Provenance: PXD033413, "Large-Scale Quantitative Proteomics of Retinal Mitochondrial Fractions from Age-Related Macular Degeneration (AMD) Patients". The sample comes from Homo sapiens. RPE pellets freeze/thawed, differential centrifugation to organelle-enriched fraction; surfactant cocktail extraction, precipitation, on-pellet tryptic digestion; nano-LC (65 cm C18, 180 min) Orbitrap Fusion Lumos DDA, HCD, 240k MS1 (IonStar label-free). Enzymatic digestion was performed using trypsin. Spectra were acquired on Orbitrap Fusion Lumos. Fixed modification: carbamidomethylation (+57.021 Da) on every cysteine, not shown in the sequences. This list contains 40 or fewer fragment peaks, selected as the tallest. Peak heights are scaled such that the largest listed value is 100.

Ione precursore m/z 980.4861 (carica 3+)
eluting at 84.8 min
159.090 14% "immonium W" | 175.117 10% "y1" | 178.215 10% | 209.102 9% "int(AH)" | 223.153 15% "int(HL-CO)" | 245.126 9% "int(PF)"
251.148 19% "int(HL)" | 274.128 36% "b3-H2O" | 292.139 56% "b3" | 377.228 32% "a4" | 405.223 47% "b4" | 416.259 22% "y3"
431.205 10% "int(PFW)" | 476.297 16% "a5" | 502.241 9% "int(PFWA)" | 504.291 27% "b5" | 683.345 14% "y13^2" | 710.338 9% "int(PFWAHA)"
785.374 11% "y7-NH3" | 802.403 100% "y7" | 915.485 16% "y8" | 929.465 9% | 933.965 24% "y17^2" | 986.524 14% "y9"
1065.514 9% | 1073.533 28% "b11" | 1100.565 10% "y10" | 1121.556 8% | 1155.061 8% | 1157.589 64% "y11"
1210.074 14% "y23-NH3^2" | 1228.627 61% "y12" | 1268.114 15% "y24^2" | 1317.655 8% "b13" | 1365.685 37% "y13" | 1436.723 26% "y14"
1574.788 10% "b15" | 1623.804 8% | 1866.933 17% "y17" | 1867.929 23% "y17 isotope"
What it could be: {"GPHLVQSD(-18.01)GTVPFWAHAGNAIPSSDQIR": 0.55, "GPHLVQSDGT(-18.01)VPFWAHAGNAIPSSDQIR": 0.20, "GPHLVQS(-18.01)DGTVPFWAHAGNAIPSSDQIR": 0.15}
The site of the modification is ambiguous.
Taxon: Homo sapiens | Neutral mass: 2938.436 Da